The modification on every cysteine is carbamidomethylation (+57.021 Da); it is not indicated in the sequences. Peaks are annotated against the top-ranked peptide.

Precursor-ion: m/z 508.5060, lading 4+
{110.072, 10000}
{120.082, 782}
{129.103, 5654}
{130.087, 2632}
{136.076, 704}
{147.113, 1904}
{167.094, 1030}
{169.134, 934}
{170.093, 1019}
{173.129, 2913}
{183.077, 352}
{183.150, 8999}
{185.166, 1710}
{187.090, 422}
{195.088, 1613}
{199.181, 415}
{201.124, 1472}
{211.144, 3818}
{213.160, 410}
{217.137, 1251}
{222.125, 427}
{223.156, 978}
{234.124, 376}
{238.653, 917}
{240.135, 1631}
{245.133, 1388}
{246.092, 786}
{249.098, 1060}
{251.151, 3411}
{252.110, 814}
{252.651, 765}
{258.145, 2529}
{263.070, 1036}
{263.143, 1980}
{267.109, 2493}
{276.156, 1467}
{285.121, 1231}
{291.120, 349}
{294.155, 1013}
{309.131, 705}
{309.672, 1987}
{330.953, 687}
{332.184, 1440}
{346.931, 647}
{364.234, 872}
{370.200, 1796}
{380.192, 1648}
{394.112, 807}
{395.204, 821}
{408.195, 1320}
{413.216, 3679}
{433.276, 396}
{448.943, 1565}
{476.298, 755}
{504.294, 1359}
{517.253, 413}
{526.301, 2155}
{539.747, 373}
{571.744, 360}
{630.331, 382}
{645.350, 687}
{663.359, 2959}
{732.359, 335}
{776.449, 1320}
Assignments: 110.072 -> Imm-H | 183.150 -> a2 | 129.103 -> y1-H2O | 211.144 -> b2 | 413.216 -> y3 | 251.151 -> internal LH | 663.359 -> y5 | 130.087 -> y1-NH3 | 258.145 -> y2-H2O | 267.109 -> internal HE | 526.301 -> y4 | 309.672 -> b6++ | 147.113 -> y1 | 185.166 -> internal LV-CO | 380.192 -> internal LHE | 195.088 -> internal GH | 276.156 -> y2 | 332.184 -> y5++ | 504.294 -> b5 | 776.449 -> y6 | 249.098 -> internal HE-H2O | 167.094 -> internal GH-CO | 294.155 -> internal VGH | 223.156 -> internal LH-CO | 364.234 -> internal LLH | 395.204 -> y3-H2O | 252.110 -> internal HN | 394.112 -> internal M[Oxidation]MD | 246.092 -> internal NM | 252.651 -> b5++ | 476.298 -> a5 | 309.131 -> internal GHN | 645.350 -> y5-H2O | 517.253 -> internal HLHE | 213.160 -> internal LV | 571.744 -> b10++ | 732.359 -> b7-NH3
Proposed peptide: PLVGHNMM[Oxidation]MDLLHLHEK [very weak, 35%]; or PLVGHNMMM[Oxidation]DLLHLHEK [very weak, 35%]; or PLVGHNM[Oxidation]MMDLLHLHEK [very weak, 25%]
Species: Homo sapiens | Measured neutral mass: 2029.995 Da

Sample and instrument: Sample: Homo sapiens. The proteins had been digested by trypsin. Fragmentation = HCD.